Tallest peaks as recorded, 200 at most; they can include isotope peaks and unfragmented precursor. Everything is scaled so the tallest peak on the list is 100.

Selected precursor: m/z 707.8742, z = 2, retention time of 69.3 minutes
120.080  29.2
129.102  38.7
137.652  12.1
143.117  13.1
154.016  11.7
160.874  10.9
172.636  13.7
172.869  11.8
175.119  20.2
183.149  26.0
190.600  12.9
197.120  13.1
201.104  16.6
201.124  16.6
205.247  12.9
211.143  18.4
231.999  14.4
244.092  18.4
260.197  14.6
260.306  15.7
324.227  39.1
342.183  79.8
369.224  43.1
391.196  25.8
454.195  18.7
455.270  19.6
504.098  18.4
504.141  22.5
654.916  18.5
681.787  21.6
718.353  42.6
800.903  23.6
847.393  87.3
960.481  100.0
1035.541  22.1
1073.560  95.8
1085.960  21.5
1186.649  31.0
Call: MPIIIEGYEPPR (confidence 0.99)
Molecular formula: C65H103N15O18S
Monoisotopic mass: 1413.7326 Da
Share of listed intensity explained: 58%
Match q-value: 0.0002
Source protein: IMP dehydrogenase (THSYN_23450, A0A2K8UDF0)
Protein positions: 671-682
Taxon: Candidatus Thiodictyon
Order taken from the database: M1-P2, G7-E9
Fragment matches: y1 (175.119), int(PI-CO) (183.149), a2 (201.104), int(PI) (211.143), int(PII) (324.227), b3 (342.183), y3 (369.224), b4 (455.270), y6 (718.353), y7 (847.393), y8 (960.481), y9 (1073.560), y10 (1186.649)

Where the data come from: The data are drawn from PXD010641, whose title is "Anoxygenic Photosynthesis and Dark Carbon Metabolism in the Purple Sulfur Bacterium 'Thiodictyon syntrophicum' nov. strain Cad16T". Taxon: Candidatus Thiodictyon syntrophicum str. Cad16. Purple sulfur bacterium str. Cad16T cultures were incubated in dialysis bags in the Lake Cadagno chemocline for three months. Samples were taken during day (light) and night (dark) to compare the proteome by label-free quantitative proteomics. Sample details: strain: Cad16T; genome: GCA_002813775.1; material: cells from in situ dialysis bag culture; medium: autotrophic Pfennig's medium II; setting: Lake Cadagno chemocline, in situ. The enzyme used for digestion was trypsin. For these measurements the instrument was Q Exactive and fragmentation was done by HCD.